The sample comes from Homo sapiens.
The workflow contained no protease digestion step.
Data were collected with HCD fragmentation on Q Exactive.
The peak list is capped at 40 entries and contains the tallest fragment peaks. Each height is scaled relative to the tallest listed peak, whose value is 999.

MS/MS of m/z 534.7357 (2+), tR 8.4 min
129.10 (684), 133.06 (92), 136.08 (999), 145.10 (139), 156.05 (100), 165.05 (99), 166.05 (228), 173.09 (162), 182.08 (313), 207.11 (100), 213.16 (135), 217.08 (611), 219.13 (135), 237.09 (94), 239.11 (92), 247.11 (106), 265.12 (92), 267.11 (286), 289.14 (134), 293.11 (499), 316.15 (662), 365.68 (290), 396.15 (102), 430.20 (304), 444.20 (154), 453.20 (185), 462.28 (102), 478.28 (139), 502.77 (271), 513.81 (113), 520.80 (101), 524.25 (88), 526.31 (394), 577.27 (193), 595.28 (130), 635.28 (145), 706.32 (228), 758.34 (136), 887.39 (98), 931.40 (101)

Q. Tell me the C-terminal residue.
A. Residue: tyrosine (Y).

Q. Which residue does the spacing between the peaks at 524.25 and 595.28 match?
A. A difference of 71.03 is observed; it matches alanine (A), residue mass 71.04.

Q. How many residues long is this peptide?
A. 8 residues long.

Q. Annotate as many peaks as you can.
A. 182.08 y1, 931.40 y7, 267.11 b2, 396.15 b3, 524.25 b4, 595.28 b5, 758.34 b6, 887.39 b7, 444.20 b7(2+), 293.11 y2-H2O, 577.27 b5-H2O, 289.14 b5-H2O(2+), 239.11 a2, 136.08 Imm-Y

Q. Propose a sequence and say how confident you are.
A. HEEKAYEY [almost certain]

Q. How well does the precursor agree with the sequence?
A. From the calculated m/z, 534.7353, an error of +0.8 ppm follows.

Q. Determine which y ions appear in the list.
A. y1 and y7.

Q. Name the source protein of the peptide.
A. Zinc finger protein 655 (ZNF655, Q8N720), residues 353 to 360.

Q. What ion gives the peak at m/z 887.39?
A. That's b7 at m/z 887.39, in other words the first 7 residues (HEEKAYE), charge 1+.